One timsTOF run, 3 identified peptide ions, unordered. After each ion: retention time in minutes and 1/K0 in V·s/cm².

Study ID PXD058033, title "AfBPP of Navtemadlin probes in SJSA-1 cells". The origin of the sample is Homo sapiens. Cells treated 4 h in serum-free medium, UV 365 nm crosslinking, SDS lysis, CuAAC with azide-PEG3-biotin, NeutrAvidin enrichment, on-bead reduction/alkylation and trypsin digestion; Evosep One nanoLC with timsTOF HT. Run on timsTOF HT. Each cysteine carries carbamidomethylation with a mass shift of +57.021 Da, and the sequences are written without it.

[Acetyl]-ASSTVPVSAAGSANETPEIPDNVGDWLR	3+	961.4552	19.1	1.138
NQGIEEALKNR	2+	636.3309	6.9	1.003
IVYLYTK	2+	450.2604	8.4	0.876